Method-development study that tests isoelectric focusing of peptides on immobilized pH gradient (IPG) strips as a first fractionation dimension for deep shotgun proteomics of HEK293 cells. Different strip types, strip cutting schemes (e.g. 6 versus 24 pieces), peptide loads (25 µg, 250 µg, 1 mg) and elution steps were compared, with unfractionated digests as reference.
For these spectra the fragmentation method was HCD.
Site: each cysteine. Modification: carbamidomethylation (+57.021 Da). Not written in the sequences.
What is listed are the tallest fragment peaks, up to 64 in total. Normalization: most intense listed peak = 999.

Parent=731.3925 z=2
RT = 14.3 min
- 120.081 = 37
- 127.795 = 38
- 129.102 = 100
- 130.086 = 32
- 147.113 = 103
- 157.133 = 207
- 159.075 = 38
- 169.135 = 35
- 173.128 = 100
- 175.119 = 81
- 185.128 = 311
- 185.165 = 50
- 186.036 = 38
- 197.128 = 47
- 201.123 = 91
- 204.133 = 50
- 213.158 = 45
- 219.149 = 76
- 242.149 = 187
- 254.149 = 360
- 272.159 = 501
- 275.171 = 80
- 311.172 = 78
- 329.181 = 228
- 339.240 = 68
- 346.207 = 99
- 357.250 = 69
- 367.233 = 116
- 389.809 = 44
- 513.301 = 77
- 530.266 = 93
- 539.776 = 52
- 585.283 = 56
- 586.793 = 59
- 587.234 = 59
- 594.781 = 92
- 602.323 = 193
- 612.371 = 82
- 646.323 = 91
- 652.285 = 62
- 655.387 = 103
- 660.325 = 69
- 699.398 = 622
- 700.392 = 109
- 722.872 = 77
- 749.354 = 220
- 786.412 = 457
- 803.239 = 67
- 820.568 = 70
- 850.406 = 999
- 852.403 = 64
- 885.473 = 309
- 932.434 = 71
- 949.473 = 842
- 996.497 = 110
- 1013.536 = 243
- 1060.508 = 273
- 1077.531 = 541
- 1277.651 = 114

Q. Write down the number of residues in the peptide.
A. A total of 13 residues.

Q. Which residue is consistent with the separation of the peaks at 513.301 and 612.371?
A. Peak-to-peak difference 99.070; matches valine (V), residue mass 99.068.

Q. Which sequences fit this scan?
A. LASLQVTM[+15.9949]QQAQK
Confidence: very high

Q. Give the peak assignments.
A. y1-H2O (129.102), y1-NH3 (130.086), y1 (147.113), a2 (157.133), internal-AS (159.075), internal-SL-CO (173.128), b2 (185.128), internal-SL (201.123), internal-LQ (242.149), b3-H2O (254.149), b3 (272.159), y2 (275.171), y3-NH3 (329.181), y3 (346.207), b4-H2O (367.233), b5 (513.301), y9-H2O^2 (530.266), y5 (602.323), b6 (612.371), precursor-NH3^2 (722.872), y6 (749.354), y7-CH4SO (786.412), y7 (850.406), y8-CH4SO (885.473), y8 (949.473), y9-CH4SO (1013.536), y9-NH3 (1060.508), y9 (1077.531), y11 (1277.651)